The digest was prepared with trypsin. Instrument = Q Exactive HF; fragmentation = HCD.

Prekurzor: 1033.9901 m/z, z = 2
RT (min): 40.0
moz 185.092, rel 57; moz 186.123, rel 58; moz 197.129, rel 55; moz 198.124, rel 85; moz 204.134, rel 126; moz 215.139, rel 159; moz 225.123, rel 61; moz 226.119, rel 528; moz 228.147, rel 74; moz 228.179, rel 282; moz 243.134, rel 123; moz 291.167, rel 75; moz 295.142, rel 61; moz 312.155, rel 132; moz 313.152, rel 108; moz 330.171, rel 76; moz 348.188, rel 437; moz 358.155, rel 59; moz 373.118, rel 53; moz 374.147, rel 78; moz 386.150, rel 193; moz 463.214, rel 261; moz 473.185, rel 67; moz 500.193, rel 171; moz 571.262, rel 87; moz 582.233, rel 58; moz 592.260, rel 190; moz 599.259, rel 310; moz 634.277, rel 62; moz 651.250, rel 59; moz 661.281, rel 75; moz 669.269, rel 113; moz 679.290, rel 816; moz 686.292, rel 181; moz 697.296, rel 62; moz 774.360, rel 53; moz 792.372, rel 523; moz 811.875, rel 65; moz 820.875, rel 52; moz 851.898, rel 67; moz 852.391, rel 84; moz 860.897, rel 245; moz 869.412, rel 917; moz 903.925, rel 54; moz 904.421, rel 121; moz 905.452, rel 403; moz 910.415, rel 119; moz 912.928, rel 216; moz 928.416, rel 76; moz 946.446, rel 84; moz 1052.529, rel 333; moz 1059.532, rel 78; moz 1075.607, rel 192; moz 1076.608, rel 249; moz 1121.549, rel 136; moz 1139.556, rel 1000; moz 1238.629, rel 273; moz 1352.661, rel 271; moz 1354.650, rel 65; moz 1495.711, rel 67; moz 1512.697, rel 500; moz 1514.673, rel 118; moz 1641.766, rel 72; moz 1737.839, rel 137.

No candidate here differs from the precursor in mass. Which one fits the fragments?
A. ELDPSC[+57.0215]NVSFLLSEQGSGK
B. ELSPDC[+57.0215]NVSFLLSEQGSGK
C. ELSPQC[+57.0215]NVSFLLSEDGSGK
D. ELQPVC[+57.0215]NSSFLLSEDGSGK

(C)
b and y ions matched: 6 for A, 9 for B, 19 for C and 13 for D.

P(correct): 0.99
Assignments: 185.092 (int(SP)), 186.123 (y2-H2O), 198.124 (int(PQ-CO)), 204.134 (y2), 215.139 (a2), 225.123 (b2-H2O), 226.119 (int(PQ)), 243.134 (b2), 291.167 (y3), 295.142 (int(SPQ-H2O)), 312.155 (b3-H2O), 313.152 (int(SPQ)), 330.171 (b3), 348.188 (y4), 374.147 (int(C[+57.0215]NV)), 386.150 (int(PQC[+57.0215])), 463.214 (y5), 500.193 (int(PQC[+57.0215]N)), 592.260 (y6), 599.259 (int(PQC[+57.0215]NV)), 661.281 (y7-H2O), 679.290 (y7), 686.292 (int(PQC[+57.0215]NVS)), 697.296 (b6-H2O), 774.360 (y8-H2O), 792.372 (y8), 811.875 (y15-H2O(2+)), 820.875 (y15(2+)), 860.897 (y16-NH3(2+)), 869.412 (y16(2+)), 903.925 (y17-H2O(2+)), 904.421 (y17-NH3(2+)), 905.452 (y9), 910.415 (b8-H2O), 912.928 (y17(2+)), 928.416 (b8), 1052.529 (y10), 1121.549 (y11-H2O), 1139.556 (y11), 1238.629 (y12), 1352.661 (y13), 1512.697 (y14)